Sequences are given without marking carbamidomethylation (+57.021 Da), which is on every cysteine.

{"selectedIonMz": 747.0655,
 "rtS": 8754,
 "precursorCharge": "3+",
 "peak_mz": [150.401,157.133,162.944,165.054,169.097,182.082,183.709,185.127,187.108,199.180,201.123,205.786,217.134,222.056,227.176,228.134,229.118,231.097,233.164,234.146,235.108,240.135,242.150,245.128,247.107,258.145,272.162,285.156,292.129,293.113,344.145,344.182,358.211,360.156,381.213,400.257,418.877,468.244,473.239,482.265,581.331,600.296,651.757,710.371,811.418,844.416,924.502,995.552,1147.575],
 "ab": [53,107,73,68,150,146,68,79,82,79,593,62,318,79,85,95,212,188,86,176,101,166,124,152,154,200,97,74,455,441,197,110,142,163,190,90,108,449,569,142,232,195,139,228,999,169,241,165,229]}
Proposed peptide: AKDFNIILDDVAITELSFSK
Match confidence: very likely
Modifications: none; Molecular formula: C102H163N23O33; Backbone bonds with an ion: 7 of 19; Order not fixed by the main ion series: A1-A12, S19-K20
Annotated peaks: {"234.15": "y2", "344.15": "internal LDD", "344.18": "internal ITE", "381.21": "y3", "468.24": "y4", "581.33": "y5", "710.37": "y6", "811.42": "y7", "924.50": "y8"}

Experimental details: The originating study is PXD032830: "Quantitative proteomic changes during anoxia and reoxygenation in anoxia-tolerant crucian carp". The proteins had been digested by trypsin. The experiment used Q Exactive as its mass spectrometer.